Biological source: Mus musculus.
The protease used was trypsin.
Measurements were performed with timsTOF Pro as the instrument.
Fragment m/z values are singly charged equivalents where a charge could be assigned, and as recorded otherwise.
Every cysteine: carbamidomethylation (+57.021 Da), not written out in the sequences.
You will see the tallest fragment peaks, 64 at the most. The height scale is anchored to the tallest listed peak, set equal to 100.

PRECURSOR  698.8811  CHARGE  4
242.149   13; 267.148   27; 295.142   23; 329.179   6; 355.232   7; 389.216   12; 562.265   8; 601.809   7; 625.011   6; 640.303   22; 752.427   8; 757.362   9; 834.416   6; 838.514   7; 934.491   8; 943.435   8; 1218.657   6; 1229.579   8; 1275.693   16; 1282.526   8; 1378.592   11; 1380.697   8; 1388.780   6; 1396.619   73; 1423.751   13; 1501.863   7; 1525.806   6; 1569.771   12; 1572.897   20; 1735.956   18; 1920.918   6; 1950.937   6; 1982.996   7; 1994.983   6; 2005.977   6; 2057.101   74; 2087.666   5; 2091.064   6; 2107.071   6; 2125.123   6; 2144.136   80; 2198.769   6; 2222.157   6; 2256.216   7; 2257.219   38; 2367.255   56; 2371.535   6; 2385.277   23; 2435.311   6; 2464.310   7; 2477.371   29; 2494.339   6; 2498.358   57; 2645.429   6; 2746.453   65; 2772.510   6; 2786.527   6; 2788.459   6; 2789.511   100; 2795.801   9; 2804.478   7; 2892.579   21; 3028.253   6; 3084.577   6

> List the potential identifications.
FFLQLSPSHYALLHYHHGAVTLLK, probability 0.99

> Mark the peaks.
m/z 838.514: y8
m/z 1275.693: y11 +HYH
m/z 1388.780: y12 +L
m/z 1501.863: y13 +L
m/z 1572.897: y14 +A
m/z 1735.956: y15 +Y
m/z 625.011: y16(3+) +H
m/z 2057.101: y18 +PS
m/z 2144.136: y19 +S
m/z 2257.219: y20 +L
m/z 2385.277: y21 +Q
m/z 2498.358: y22 +L
m/z 2645.429: y23 +F
m/z 295.142: b2 +FF
m/z 2367.255: y21-H2O
m/z 267.148: a2
m/z 242.149: internal-LQ
m/z 329.179: internal-QLS
m/z 355.232: internal-LQL
m/z 389.216: internal-FLQ

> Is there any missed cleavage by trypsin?
None present.